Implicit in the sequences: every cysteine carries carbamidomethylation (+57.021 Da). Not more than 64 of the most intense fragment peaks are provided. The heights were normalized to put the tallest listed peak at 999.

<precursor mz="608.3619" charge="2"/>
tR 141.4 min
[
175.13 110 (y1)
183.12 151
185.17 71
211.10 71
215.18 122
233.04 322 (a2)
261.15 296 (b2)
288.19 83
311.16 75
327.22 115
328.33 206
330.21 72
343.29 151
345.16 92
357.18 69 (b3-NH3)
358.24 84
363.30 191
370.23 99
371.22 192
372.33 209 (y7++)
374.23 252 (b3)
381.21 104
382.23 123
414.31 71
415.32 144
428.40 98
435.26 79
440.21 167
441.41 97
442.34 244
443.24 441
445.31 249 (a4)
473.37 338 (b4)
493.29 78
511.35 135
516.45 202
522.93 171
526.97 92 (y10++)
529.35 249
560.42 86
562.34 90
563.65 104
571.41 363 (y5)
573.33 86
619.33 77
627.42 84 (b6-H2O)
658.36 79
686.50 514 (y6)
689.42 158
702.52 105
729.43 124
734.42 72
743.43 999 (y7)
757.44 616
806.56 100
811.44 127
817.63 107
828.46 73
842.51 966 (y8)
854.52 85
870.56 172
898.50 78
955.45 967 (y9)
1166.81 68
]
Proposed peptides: {"YPIVGDVIIAR": 0.99}
Elemental formula: C57H94N14O15
Calculated mass: 1214.7023 Da
Intensity explained: 47%
Bond coverage: 7 of 10
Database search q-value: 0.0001
Residues whose order the peaks leave open: V7-A10

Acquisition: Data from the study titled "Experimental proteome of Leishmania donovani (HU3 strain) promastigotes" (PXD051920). The sample was taken from Leishmania donovani. Experimental condition: strain: HU3; material: promastigote cells; time: mid-logarithmic growth phase; medium: RPMI with 10% fetal bovine serum and hemin. Peptides were generated by digestion with trypsin. Mass spectrometer used: LTQ Orbitrap Velos. Fragment tolerance: 0.5 m/z.